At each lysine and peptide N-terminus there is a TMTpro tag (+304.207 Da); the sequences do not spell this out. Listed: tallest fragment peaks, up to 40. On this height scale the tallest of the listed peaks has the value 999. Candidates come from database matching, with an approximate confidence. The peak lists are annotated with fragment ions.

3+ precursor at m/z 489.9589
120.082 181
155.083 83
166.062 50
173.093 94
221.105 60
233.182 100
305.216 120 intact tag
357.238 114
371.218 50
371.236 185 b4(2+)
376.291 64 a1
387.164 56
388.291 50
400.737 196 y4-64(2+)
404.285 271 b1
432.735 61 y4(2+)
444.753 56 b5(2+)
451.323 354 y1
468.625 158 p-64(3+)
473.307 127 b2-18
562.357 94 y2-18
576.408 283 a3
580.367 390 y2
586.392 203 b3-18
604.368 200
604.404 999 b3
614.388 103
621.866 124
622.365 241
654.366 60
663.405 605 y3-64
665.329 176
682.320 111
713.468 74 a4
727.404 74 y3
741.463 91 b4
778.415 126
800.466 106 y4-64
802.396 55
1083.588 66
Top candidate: VSLHM(+15.99)EK
Estimated confidence: 0.98
Chemical formula: C52[13C]14H112N12[15N]4O18S
Precursor error: +9.3 ppm
Protein: Brain-enriched guanylate kinase-associated protein (Begain, Q68EF6)
Residues: 154-160
Measured neutral mass: 1466.855 Da
Residues whose order the peaks leave open: S2-L3

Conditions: Species sampled: Mus musculus. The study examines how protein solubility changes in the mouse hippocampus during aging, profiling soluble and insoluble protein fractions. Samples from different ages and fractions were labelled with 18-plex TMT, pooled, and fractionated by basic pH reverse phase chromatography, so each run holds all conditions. Conditions of this sample: run type: fraction series; material: hippocampus; fraction: 8. Proteins were cut into peptides with trypsin. The measurements used Orbitrap Exploris 480 as the mass spectrometer and HCD for fragmentation.